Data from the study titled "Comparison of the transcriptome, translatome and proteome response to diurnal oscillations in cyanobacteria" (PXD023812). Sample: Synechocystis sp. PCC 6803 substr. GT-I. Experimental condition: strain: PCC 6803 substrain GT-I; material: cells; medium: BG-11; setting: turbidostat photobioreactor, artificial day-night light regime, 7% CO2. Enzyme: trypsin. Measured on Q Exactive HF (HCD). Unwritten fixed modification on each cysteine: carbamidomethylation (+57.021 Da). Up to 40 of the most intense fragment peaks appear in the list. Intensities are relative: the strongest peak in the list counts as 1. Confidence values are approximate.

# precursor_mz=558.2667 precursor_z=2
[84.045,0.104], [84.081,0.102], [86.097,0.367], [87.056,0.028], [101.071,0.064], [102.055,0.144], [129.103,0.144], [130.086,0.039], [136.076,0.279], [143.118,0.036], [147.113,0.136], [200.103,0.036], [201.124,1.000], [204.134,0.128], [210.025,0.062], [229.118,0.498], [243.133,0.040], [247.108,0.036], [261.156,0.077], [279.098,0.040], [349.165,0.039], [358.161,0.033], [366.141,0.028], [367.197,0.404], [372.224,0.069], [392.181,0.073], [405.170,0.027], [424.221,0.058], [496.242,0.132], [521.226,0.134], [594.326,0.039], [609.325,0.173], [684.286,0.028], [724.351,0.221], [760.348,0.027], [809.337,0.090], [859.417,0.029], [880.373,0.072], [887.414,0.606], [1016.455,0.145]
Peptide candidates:
1. VEYDLEYGK (confidence 99%)
Modifications: none | Calculated monoisotopic mass: 1114.5183 Da | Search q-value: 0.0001 | Protein match: Adenine phosphoribosyltransferase (apt, P73935) | Location: 92-100 | Residues whose order the peaks leave open: none
Assigned peaks:
201.12 → a2
887.41 → y7
229.12 → b2
367.20 → y3
86.10 → imm L/I
136.08 → imm Y
724.35 → y6
609.33 → y5
1016.46 → y8
102.06 → imm E
129.10 → y1-H2O
147.11 → y1
521.23 → internal EYDL
496.24 → y4
204.13 → y2
84.05 → imm E-H2O
84.08 → imm K-NH3
392.18 → b3
243.13 → internal LE
279.10 → internal YD
130.09 → y1-NH3
358.16 → internal DLE